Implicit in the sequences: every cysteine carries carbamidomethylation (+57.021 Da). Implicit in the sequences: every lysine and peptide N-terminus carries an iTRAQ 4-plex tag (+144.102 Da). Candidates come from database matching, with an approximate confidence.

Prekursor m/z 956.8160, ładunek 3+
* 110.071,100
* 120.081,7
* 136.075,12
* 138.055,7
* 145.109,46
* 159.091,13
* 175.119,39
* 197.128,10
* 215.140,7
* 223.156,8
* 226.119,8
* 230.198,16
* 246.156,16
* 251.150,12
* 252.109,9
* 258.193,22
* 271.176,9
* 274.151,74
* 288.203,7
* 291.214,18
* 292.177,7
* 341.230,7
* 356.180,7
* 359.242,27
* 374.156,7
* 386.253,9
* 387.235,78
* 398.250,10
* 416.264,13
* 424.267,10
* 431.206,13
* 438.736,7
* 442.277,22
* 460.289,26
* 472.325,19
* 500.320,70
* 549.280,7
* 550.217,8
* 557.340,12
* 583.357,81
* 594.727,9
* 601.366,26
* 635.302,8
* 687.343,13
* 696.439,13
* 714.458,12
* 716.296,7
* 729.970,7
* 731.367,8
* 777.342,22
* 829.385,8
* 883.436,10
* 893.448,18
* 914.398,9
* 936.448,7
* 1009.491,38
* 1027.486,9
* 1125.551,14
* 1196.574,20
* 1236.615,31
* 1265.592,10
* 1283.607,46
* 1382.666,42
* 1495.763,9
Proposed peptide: LTTP(ox)TYGDLNHLVSATMSGVTTCLR 0.45
Peak assignments: 110.071 = immonium H, 136.075 = immonium Y, 145.109 = intact tag, 175.119 = y1, 223.156 = int. HL-CO, 230.198 = a1, 251.150 = int. HL, 252.109 = int. NH, 258.193 = b1, 271.176 = y2-NH3, 288.203 = y2, 341.230 = b2-H2O, 359.242 = b2, 431.206 = y3-NH3, 442.277 = b3-H2O, 460.289 = b3, 549.280 = y4, 550.217 = int. P(ox)TYGD, 687.343 = b11^2, 893.448 = y8, 1009.491 = b8, 1125.551 = y10, 1196.574 = y11, 1236.615 = b10, 1265.592 = y12-H2O, 1283.607 = y12, 1382.666 = y13, 1495.763 = y14

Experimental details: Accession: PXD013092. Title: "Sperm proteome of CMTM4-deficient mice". This one is from Mus musculus. Digest: trypsin. The instrument was Q Exactive.